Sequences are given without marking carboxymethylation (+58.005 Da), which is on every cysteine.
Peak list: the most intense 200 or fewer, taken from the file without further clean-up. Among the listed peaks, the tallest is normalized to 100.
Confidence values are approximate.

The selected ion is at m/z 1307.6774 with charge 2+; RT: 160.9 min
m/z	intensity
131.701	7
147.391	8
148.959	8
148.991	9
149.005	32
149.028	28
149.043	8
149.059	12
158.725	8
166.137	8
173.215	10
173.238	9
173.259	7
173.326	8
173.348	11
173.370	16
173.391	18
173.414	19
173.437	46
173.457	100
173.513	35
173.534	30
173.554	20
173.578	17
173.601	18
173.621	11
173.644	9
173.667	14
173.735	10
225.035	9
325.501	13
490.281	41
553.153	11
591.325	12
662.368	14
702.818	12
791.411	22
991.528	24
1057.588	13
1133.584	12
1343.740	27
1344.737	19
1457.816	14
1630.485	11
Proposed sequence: VGEDTPFLGIQNPLAASLEATPAFR
Confidence: 90%
Chemical formula: C118H184N30O37; Calculated mass: 2613.3439 Da; Precursor mass error: -1.4 ppm; Cleavages seen: 6 of 24; From protein: Pro-neuregulin-1, membrane-bound isoform (NRG1, Q02297); Protein positions: 582-606; Organism: Homo sapiens; Measured neutral mass: 2613.340 Da
Peak assignments: 490.281 -> y4, 591.325 -> y5, 662.368 -> y6, 791.411 -> y7, 991.528 -> y9, 1343.740 -> y13, 1344.737 -> y13+i

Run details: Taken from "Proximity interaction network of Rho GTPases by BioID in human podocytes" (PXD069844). The sample was prepared from Homo sapiens. Recorded for this sample: material: immortalized podocytes, streptavidin pulldown; treatment: BioID bait Rac1; genotype: wild type. Digestion enzyme: trypsin. Instrument = Orbitrap Fusion.